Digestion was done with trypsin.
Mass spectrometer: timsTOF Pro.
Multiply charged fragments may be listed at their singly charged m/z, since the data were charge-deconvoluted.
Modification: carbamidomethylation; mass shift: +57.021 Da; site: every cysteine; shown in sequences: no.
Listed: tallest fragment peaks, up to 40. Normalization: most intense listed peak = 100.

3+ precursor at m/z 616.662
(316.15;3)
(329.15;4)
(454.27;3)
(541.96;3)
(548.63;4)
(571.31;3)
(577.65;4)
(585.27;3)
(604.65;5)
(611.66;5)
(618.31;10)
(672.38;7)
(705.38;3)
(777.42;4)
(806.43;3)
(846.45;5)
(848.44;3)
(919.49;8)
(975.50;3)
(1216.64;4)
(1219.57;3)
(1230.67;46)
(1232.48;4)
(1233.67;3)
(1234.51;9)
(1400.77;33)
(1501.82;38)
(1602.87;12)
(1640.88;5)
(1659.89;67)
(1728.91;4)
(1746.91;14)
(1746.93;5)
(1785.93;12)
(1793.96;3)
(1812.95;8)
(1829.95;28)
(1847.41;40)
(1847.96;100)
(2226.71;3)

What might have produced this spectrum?
TSGTTGLPK[hydroxyisobutyryl]AATINHHR (very likely)

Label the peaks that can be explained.
777.42 y6; 848.44 y7; 1230.67 y10; 672.38 y11(2+); 1400.77 y12; 1501.82 y13; 1602.87 y14; 1659.89 y15; 1746.93 y16; 618.31 b7; 1728.91 y16-H2O; 329.15 b4-H2O; 1847.96 prec; 454.27 internal PK[hydroxyisobutyryl]AA

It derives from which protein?
Long-chain fatty acid transport protein 2 (Slc27a2, O35488), residues 225 to 241.